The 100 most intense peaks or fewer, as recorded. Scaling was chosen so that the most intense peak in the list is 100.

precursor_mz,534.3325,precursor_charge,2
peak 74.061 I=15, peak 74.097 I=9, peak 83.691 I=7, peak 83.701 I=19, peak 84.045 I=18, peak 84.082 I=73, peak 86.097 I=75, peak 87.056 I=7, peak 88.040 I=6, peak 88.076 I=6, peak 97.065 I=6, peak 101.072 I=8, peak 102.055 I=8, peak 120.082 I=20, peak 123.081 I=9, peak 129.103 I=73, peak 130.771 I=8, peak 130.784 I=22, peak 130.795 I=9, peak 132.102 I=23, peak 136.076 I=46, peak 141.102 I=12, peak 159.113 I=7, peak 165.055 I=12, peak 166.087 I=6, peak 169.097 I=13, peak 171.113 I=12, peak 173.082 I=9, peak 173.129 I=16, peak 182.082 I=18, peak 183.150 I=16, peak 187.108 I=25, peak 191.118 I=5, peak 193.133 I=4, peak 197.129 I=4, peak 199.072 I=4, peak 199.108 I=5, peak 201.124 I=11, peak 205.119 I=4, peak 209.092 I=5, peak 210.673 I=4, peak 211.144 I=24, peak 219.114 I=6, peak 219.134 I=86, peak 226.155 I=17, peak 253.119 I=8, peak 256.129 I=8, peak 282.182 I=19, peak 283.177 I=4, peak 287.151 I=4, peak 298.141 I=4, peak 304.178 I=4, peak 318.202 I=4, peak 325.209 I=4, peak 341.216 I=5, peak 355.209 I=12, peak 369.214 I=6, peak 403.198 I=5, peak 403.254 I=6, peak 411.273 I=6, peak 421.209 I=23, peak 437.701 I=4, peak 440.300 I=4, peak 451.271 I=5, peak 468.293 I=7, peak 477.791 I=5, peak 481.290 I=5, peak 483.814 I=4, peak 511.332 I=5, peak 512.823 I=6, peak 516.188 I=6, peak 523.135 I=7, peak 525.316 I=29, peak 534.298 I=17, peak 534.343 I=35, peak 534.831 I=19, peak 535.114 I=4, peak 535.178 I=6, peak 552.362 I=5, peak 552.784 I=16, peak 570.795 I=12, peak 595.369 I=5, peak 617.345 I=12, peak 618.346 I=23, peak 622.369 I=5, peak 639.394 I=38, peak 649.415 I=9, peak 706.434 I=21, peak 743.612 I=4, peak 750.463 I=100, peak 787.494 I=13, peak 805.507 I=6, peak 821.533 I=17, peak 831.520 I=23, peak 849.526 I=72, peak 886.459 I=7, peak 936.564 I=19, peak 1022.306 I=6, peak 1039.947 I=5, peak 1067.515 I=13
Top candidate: TPRIGPKVSL
Est. probability: 99%
Modifications: none; Chemical formula: C48H86N14O13; Cleavages seen: 9 of 9; Residues whose order the peaks leave open: none
Peaks accounted for:
74.061  a1
84.082  imm K-NH3
86.097  imm L/I
132.102  y1
171.113  a2
199.108  b2
201.124  y2-H2O
219.134  y2
283.177  int. GPK
318.202  y3
355.209  b3
440.300  a4
451.271  b4-NH3
468.293  b4
483.814  y9(2+)
525.316  b5
622.369  b6
649.415  int. PRIGPK
750.463  b7
821.533  a8
831.520  b8-H2O
849.526  b8
936.564  b9

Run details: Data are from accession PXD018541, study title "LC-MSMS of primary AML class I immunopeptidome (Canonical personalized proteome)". organism=Homo sapiens. About 98 million thawed leukemic blasts were snap-frozen. MHC class I peptides were immunopurified and analysed by label-free LC-MS/MS on a Q Exactive HF, mostly in two technical replicates per sample. No enzymatic digestion preceded the measurement of these peptides. Instrument used: Q Exactive HF.